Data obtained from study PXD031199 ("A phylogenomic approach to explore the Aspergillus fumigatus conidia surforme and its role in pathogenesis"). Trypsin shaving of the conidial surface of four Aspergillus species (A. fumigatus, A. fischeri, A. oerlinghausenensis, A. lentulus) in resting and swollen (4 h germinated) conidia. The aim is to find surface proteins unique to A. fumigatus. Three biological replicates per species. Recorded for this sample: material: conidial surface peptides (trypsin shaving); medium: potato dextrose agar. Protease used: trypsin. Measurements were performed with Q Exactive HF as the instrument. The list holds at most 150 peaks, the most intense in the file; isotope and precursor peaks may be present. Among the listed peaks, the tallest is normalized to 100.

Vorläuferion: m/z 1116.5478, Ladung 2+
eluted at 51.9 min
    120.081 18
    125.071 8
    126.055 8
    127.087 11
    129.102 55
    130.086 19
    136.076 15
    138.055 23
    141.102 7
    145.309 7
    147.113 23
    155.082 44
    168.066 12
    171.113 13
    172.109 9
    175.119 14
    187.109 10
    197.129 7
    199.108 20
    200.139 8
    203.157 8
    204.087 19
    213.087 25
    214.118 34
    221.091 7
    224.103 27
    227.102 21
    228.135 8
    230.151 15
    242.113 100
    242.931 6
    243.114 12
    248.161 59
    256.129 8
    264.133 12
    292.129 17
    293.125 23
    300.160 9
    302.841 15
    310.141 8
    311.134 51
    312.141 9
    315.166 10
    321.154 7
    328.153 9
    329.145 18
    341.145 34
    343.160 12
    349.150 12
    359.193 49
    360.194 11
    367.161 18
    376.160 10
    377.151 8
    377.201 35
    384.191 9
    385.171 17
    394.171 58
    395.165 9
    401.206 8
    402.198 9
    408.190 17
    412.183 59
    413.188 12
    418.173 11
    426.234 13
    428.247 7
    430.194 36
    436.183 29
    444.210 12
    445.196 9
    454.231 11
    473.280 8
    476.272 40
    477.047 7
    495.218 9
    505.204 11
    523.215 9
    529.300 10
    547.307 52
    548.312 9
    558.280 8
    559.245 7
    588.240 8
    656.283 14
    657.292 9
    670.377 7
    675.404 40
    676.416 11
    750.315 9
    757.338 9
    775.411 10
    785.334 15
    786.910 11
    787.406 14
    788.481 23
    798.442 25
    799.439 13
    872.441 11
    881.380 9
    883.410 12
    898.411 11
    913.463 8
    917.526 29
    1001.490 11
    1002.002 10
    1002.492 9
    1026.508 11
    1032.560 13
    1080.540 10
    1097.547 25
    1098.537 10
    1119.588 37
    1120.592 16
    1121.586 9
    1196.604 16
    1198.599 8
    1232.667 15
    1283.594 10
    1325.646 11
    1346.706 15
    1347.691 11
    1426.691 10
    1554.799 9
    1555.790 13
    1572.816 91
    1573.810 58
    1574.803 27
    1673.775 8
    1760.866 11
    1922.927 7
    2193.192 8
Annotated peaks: y1+ +K (147.113) | y2+ +T (248.161) | y3+ +E (377.201) | y4+ +V (476.272) | y5+ +A (547.307) | y6+ +K (675.404) | y7+ +L (788.481) | y8+ +E (917.526) | y9+ +D (1032.560) | y10+ +S (1119.588) | y11+ +L (1232.667) | y12+ +N (1346.706) | y14+ +PE (1572.816) | y14++ (786.910) | y16+ +ST (1760.866) | y19++ +PGS (1001.490) | b3+ +(+42.01)-STP (328.153) | b4+ +G (385.171) | b6+ +SS (559.245) | b8+ +TP (757.338) | y1-H2O+ (129.102) | y1-NH3+ (130.086) | y2-H2O+ (230.151) | y3-H2O+ (359.193) | y5-H2O+ (529.300) | y14-H2O+ (1554.799) | y14-NH3+ (1555.790) | y16-NH3++ (872.441) | b2-H2O+ (213.087) | b3-H2O+ (310.141) | b4-H2O+ (367.161) | a3+ (300.160) | int. PGS-H2O (224.103) | int. PGS (242.113) | int. TPG (256.129) | int. NLS (315.166) | int. PGSS (329.145) | int. PEN (341.145) | int. TPGS (343.160) | int. KAVE (428.247) | int. NLSD (430.194) | int. ENLS (444.210) | int. LSDE (445.196) | int. PENL (454.231) | int. PGS 13C (243.114) | y3-H2O+ 13C (360.194) | y5+ 13C (548.312) | y14++ 13C (787.406) | y10+ 13C (1120.592) | y10+ 13C2 (1121.586) | y14+ 13C (1573.810) | y14+ 13C2 (1574.803)
ID: (+42.01)-STPGSSTPENLSDELKAVETK (very high)
Elemental formula: C93H154N24O39; Error: +0.2 ppm; Intensity explained: 52%; Bonds covered: 19 of 20; Protein match: Mitochondrial carnitine:acyl carnitine carrier, putative (NFIA_059990, A1DPC2); Observed mass: 2231.081 Da; Order taken from the database: S1-T2